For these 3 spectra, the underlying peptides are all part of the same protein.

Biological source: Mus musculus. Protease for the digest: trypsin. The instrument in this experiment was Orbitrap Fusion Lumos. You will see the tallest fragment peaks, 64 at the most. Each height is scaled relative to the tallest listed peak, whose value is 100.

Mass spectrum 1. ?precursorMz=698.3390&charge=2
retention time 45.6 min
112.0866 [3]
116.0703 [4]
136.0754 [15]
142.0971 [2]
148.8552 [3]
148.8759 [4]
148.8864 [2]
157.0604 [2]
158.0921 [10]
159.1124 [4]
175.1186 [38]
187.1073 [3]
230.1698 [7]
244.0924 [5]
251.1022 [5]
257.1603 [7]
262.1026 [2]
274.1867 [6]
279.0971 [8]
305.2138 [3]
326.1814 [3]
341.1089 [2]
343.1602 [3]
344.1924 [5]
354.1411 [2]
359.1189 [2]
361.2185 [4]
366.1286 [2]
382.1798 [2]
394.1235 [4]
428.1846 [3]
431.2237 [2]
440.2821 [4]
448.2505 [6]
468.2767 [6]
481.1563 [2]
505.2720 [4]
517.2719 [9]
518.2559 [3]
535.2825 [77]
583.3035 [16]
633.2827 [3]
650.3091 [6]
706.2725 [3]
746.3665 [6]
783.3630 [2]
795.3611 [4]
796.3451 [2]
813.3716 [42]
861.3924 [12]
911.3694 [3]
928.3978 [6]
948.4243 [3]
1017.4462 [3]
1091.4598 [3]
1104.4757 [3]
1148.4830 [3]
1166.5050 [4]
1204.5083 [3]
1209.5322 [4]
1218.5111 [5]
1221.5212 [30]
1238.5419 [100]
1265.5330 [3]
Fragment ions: 175.12 = y1; 274.19 = y2; 361.22 = y3; 448.25 = y4; 535.28 = y5; 650.31 = y6; 813.37 = y7; 928.40 = y8; 468.28 = b1; 583.30 = b2; 746.37 = b3; 861.39 = b4; 948.42 = b5; 158.09 = y1-NH3; 257.16 = y2-NH3; 344.19 = y3-NH3; 431.22 = y4-NH3; 517.27 = y5-H2O; 518.26 = y5-NH3; 633.28 = y6-NH3; 795.36 = y7-H2O; 796.35 = y7-NH3; 911.37 = y8-NH3; 1017.45 = b6-H2O; 1104.48 = b7-H2O; 440.28 = a1; 159.11 = int. SV-CO; 187.11 = int. SV; 244.09 = int. SSS-H2O; 251.10 = int. DY-CO; 262.10 = int. SSS; 279.10 = int. DY; 366.13 = int. YDS; 394.12 = int. DYD; 481.16 = int. DYDS; 112.09 = Imm-R-NH3; 136.08 = Imm-Y; 305.21 = tag ion
Assignment: (+304.21)-YDYDSSSVR [99%]

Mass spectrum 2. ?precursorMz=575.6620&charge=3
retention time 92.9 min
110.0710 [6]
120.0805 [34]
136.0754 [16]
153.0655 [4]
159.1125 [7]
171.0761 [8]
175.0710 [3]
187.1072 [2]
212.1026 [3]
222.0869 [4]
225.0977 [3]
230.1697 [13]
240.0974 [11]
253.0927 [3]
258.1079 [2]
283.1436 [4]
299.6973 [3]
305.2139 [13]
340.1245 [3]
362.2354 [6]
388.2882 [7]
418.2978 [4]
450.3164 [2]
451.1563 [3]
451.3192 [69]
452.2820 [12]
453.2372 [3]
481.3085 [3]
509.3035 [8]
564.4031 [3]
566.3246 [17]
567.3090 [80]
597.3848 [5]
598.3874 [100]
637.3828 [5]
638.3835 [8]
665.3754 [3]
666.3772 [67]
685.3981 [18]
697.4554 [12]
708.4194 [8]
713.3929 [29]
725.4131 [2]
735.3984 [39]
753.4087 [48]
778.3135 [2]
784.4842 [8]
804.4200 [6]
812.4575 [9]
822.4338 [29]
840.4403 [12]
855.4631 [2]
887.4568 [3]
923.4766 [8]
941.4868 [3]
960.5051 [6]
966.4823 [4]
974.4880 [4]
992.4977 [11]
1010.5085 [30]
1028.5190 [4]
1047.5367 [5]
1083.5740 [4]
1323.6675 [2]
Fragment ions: 451.32 = y1; 598.39 = y2; 299.70 = y2^2; 697.46 = y3; 784.48 = y4; 452.28 = b1; 567.31 = b2; 666.38 = b3; 753.41 = b4; 840.44 = b5; 941.49 = b6; 1028.52 = b7; 735.40 = b4-H2O; 822.43 = b5-H2O; 923.48 = b6-H2O; 1010.51 = b7-H2O; 638.38 = a3; 725.41 = a4; 159.11 = int. VS-CO; 175.07 = int. SS; 187.11 = int. VS; 120.08 = Imm-F; 305.21 = tag ion
Assignment: (+304.21)-FDVSSTSVFK(+304.21) [99%]

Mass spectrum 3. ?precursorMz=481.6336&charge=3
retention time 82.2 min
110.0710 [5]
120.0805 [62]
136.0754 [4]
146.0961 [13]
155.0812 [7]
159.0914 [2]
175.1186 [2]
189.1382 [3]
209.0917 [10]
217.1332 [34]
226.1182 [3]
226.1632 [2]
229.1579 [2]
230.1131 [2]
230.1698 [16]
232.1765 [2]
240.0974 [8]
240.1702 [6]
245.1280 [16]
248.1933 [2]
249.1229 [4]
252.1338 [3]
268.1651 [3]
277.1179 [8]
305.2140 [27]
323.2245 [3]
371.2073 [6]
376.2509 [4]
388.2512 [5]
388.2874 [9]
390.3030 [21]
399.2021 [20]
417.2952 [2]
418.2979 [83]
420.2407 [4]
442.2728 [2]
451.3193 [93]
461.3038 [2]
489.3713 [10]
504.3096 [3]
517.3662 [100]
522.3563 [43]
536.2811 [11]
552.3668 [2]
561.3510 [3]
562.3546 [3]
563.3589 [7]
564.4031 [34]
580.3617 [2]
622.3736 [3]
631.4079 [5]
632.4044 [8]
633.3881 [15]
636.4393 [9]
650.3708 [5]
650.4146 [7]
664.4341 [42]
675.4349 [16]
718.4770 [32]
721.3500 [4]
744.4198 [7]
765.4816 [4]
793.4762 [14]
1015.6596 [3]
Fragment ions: 451.32 = y1; 226.16 = y1^2; 522.36 = y2; 650.41 = y3; 418.30 = b1; 517.37 = b2; 664.43 = b3; 793.48 = b4; 632.40 = y3-H2O; 633.39 = y3-NH3; 390.30 = a1; 489.37 = a2; 636.44 = a3; 765.48 = a4; 249.12 = int. FE-CO; 277.12 = int. FE; 120.08 = Imm-F; 305.21 = tag ion
Assignment: (+304.21)-LVFEQAK(+304.21) [99%]

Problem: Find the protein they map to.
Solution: Protein Niban 2 (Niban2, Q8R1F1).

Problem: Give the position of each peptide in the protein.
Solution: LVFEQAK (278-284), FDVSSTSVFK (421-430), YDYDSSSVR (480-488).

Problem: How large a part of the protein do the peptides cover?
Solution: Together they cover 26 out of 749 residues (3%).